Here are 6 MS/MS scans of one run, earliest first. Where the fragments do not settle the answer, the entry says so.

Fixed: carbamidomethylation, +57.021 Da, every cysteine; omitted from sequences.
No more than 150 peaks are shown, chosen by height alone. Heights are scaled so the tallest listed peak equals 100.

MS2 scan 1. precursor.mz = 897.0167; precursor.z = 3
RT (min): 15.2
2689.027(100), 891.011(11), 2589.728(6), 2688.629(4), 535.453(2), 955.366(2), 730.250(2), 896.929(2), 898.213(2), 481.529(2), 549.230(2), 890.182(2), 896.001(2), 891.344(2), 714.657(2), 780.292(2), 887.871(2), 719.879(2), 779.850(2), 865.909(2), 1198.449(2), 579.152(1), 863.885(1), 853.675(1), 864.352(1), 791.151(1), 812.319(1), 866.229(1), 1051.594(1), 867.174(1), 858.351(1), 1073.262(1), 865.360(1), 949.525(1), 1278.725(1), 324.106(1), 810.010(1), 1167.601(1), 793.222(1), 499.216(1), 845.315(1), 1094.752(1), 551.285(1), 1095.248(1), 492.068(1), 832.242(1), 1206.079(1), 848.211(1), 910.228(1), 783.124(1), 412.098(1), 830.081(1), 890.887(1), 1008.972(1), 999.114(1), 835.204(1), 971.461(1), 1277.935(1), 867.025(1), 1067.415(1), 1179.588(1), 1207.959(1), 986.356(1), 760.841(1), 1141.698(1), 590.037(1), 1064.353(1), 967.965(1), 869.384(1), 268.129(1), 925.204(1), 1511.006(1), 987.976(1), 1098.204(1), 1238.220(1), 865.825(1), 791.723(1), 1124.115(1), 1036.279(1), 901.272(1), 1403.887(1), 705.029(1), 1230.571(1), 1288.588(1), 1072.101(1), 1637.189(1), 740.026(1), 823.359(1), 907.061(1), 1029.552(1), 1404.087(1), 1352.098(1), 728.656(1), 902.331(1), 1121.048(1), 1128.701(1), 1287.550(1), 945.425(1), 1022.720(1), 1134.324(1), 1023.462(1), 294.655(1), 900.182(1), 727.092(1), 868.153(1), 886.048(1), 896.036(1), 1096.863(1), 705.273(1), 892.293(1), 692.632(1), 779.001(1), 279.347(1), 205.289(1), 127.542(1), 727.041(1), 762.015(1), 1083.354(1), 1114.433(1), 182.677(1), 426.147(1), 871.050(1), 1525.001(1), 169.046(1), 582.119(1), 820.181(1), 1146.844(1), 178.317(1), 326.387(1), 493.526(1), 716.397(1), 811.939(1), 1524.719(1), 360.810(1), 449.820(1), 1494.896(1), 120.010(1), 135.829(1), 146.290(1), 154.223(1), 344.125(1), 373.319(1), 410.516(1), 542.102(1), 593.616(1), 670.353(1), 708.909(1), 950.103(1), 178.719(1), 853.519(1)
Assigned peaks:
730.25,b13++
864.35,precursor-H3PO4+++
891.01,precursor-H2O+++
891.34,precursor-H2O+++ 13C
945.43,y9+
1067.42,y20++
1198.45,b23-H2O++
1230.57,y12+
1287.55,y13+
2689.03,precursor+
Likeliest peptide: ESDHSRSS[Phospho]S[Phospho]PTAGPSTEGAEGPEEK
Confidence: very low
Lower-ranked matches: ESDHSRS[Phospho]SS[Phospho]PTAGPSTEGAEGPEEK [very low]; ESDHSRSSS[Phospho]PT[Phospho]AGPSTEGAEGPEEK [very low]; ES[Phospho]DHSRSSS[Phospho]PTAGPSTEGAEGPEEK [very low]
Localization is not certain.

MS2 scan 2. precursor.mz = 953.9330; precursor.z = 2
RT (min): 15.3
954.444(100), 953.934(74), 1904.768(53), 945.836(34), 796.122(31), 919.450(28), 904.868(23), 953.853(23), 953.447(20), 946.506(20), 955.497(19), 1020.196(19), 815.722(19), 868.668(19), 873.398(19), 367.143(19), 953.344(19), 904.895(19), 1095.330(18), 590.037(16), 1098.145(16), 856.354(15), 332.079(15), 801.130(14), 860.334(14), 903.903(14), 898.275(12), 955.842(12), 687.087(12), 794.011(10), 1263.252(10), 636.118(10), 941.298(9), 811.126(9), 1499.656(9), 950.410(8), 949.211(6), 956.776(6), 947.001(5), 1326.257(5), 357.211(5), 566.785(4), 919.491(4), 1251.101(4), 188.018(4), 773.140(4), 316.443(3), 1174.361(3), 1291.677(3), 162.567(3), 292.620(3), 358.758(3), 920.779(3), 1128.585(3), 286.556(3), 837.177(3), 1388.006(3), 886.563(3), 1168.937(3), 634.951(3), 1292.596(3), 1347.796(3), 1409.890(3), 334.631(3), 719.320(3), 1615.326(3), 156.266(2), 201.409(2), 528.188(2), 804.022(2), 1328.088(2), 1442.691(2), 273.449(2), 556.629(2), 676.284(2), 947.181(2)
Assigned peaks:
719.32,b6+
873.40,y6+
919.45,b8+
953.93,precursor++
Likeliest peptide: QAMKEMSIDQAKY[Phospho]QR
Confidence: low

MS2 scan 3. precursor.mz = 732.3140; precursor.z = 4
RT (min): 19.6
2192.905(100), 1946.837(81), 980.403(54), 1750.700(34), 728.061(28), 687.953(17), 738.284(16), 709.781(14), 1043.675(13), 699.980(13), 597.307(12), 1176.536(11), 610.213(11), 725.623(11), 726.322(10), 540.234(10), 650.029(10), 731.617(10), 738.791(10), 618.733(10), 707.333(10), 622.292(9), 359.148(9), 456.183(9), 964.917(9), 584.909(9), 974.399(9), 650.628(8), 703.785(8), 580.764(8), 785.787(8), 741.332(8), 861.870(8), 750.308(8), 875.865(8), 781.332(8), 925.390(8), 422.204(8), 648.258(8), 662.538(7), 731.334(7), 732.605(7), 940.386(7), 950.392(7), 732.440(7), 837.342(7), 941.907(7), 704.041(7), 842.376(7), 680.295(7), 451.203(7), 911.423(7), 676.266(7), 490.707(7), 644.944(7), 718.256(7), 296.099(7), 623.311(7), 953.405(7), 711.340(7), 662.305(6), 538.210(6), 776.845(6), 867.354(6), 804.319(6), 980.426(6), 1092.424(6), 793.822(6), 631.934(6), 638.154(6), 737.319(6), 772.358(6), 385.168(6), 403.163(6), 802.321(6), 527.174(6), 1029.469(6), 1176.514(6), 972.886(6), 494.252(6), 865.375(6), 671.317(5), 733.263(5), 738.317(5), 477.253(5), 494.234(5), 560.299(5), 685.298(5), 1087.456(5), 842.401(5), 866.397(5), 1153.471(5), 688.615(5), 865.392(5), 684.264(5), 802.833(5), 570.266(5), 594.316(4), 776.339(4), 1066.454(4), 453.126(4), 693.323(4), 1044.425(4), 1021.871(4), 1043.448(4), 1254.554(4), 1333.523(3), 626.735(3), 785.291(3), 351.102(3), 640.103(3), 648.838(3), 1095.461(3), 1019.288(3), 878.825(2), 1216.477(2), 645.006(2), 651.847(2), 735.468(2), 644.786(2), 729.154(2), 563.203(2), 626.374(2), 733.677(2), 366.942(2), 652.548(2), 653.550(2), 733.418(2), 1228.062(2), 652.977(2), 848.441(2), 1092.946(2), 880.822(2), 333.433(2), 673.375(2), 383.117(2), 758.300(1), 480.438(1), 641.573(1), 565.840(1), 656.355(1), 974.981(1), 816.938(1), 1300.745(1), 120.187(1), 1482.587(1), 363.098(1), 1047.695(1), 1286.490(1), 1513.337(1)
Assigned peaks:
490.71,b8++
494.23,b4+
597.31,y5-NH3+
622.29,b5+
662.31,b11++
687.95,y18+++
709.78,y12++
726.32,b12++
728.06,precursor-NH3++++
737.32,b6+
738.28,y13++
738.32,b6+ 13C
738.79,y13++ 13C
802.32,y14++
865.38,b7+
867.35,y15-NH3++
875.87,y15++
925.39,y16++
964.92,y17-H2O++
980.40,b8+
1095.46,y19++
1176.54,b10+
1216.48,y10+
1750.70,y15+
1946.84,y17+
Likeliest peptide: HQEVQDQDPVFQGSDSSGY[Phospho]QSDHKK
Confidence: fairly high
Calculated monoisotopic mass: 2925.2203 Da; Mass error: +2.3 ppm; Source protein: DNA-directed RNA polymerase I subunit RPA43 (POLR1F, Q3B726)

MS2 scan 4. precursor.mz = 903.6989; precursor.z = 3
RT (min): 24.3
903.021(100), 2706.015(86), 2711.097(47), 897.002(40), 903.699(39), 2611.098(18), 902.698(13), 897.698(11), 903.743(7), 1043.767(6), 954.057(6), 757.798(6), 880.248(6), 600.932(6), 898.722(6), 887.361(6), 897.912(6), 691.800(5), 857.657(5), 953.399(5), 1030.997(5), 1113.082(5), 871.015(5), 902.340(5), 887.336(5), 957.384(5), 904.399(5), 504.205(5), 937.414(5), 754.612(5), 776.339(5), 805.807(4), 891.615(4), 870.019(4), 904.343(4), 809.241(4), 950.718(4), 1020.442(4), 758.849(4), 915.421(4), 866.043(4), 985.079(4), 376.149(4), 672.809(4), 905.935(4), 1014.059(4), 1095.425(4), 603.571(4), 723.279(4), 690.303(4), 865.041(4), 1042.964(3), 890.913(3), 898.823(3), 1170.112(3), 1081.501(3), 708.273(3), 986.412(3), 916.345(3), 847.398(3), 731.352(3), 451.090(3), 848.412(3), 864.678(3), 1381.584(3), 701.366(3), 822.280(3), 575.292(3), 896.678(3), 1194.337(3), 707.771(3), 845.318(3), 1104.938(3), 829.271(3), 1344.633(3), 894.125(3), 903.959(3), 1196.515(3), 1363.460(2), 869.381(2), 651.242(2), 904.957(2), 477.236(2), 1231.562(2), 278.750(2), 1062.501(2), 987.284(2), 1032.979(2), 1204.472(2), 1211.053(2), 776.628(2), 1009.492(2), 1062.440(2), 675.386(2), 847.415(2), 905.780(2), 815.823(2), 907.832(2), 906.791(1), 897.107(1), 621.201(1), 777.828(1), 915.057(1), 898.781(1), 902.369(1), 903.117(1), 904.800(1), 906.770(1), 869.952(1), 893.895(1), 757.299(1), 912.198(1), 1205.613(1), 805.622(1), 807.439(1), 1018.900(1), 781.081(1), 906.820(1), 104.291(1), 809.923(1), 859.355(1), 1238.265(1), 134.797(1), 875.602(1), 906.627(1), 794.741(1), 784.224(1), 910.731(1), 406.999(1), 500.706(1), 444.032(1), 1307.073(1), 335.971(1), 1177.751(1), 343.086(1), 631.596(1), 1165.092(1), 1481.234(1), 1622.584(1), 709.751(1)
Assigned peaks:
477.24,y4+
504.21,y9-NH3++
691.80,y13++
707.77,b14++
708.27,b14++ 13C
723.28,y6-H2O+
757.30,b15++
805.81,b16-H2O++
848.41,y17-H3PO4++
897.70,precursor-H2O+++
903.70,precursor+++
937.41,y8+
1032.98,y20-H2O++
1196.52,y11+
Likeliest peptide: ASS[Phospho]DGEGTMSRPASVDGSPVS[Phospho]PSTNR
Confidence: very low
Lower-ranked matches: AS[Phospho]SDGEGTMSRPASVDGSPVS[Phospho]PSTNR [very low]; ASSDGEGTMSRPAS[Phospho]VDGSPVS[Phospho]PSTNR [very low]; ASSDGEGT[Phospho]MSRPASVDGSPVS[Phospho]PSTNR [very low]
Localization is not certain.

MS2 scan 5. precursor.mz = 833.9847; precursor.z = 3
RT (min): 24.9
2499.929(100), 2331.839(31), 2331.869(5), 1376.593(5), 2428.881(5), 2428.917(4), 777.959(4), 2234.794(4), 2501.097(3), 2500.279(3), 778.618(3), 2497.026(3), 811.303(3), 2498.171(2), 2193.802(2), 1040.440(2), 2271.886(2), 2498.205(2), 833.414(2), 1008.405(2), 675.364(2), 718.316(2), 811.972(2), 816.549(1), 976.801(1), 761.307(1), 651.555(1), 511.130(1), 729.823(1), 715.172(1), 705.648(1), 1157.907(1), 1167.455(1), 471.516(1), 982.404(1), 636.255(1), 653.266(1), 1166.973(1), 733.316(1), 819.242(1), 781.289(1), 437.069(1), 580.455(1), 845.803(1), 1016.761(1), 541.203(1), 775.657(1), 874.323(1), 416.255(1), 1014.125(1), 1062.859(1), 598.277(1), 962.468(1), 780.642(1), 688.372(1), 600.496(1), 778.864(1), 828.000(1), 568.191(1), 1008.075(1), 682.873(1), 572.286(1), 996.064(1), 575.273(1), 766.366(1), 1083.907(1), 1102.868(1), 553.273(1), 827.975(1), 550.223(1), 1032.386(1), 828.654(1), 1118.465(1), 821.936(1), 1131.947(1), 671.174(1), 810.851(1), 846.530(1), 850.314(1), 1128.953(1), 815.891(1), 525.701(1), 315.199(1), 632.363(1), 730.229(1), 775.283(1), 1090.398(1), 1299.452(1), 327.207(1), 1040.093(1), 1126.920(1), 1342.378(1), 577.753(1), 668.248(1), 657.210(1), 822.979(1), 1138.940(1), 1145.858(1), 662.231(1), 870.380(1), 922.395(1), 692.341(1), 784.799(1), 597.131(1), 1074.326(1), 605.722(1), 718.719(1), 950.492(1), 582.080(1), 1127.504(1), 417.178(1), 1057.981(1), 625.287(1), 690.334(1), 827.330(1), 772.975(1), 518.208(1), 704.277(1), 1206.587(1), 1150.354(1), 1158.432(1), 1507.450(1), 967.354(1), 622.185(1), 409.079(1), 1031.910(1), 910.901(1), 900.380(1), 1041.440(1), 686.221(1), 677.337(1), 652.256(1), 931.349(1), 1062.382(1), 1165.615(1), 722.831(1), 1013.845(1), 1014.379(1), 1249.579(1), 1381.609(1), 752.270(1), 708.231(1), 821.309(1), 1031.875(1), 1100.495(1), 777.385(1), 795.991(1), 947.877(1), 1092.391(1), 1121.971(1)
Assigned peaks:
827.98,precursor-H2O+++
870.38,y6+
874.32,y12++
900.38,b9+
967.35,y14++
982.40,y7-NH3+
1031.88,y15++
1032.39,y15++ 13C
1157.91,y18-NH3++
2193.80,b18+
2234.79,y17+
2331.84,y18+
2428.88,y19+
2499.93,precursor+
Likeliest peptide: APPGDEEGFDY[Phospho]NEEERYDCK
Confidence: very low
Lower-ranked matches: APPGDEEGFDYNEEERY[Phospho]DCK [very low]
Localization is not certain.

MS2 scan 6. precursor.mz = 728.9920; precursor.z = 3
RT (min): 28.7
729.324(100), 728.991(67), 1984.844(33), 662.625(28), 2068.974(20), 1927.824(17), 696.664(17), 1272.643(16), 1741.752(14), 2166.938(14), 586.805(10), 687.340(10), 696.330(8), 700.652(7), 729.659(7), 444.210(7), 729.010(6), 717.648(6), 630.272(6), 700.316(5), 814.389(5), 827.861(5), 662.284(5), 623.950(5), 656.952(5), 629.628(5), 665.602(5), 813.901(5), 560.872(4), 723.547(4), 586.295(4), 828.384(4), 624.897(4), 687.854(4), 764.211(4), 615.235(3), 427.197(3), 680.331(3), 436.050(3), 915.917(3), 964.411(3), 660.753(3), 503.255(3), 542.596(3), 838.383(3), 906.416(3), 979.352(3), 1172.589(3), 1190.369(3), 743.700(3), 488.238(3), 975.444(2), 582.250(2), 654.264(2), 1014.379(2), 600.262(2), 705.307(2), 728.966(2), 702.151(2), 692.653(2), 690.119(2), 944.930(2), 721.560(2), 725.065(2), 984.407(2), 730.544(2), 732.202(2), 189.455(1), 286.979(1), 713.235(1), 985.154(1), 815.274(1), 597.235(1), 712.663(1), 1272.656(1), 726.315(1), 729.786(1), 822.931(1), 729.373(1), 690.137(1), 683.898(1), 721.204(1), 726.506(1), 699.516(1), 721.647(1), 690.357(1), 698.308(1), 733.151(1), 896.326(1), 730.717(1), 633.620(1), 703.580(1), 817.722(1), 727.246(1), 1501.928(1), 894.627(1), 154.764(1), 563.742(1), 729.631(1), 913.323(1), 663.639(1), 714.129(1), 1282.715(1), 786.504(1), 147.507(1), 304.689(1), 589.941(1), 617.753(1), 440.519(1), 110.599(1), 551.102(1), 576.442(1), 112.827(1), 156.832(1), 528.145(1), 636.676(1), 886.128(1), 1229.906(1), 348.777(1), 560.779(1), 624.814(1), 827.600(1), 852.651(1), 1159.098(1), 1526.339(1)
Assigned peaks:
444.21,b5+
488.24,y9++
586.30,y11++
600.26,b7-H3PO4+
662.28,y20+++
687.34,y13++
696.33,precursor-H3PO4+++
696.66,precursor-H3PO4+++ 13C
728.99,precursor+++
729.32,precursor+++ 13C
729.66,precursor+++ 13C2
814.39,y7-NH3+
827.86,y16++
913.32,b10+
964.41,y19++
984.41,y20-NH3++
1014.38,b11+
1272.64,y12+
1741.75,y17+
1927.82,y19+
1984.84,y20+
Likeliest peptide: SLGGESS[Phospho]GGTTPVGSFHTEAAR
Confidence: medium
Lower-ranked matches: SLGGES[Phospho]SGGTTPVGSFHTEAAR [very low]
Localization is not certain.
Source protein: Rho guanine nucleotide exchange factor 11 (ARHGEF11, O15085)

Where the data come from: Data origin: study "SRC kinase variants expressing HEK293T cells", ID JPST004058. Species sampled: Homo sapiens. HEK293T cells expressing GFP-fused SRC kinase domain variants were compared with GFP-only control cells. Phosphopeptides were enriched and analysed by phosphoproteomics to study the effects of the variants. Proteolytic enzyme: trypsin.